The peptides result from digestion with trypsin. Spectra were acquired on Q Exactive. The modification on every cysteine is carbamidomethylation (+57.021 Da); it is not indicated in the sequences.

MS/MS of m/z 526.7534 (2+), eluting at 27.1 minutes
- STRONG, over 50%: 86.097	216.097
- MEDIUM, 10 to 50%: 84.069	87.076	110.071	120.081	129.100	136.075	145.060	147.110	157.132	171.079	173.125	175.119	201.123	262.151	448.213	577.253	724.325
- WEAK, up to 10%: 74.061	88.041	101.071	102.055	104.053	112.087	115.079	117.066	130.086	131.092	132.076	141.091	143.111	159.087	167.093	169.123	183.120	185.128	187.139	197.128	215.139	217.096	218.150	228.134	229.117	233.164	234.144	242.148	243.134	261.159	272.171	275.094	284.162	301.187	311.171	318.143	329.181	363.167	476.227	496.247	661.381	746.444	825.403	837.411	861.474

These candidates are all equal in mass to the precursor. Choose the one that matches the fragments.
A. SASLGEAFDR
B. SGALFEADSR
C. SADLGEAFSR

The answer is B.

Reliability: 99%
Peak identities: 86.097 [Imm-L/I] | 88.041 [Imm-D] | 102.055 [Imm-E] | 112.087 [Imm-R-NH3] | 117.066 [a2] | 120.081 [Imm-F] | 145.060 [b2] | 157.132 [int AL-CO] | 175.119 [y1] | 185.128 [int AL] | 216.097 [b3] | 233.164 [int LF-CO] | 242.148 [int GAL] | 261.159 [int LF] | 262.151 [y2] | 301.187 [a4] | 311.171 [b4-H2O] | 329.181 [b4] | 448.213 [y4] | 577.253 [y5] | 724.325 [y6] | 837.411 [y7]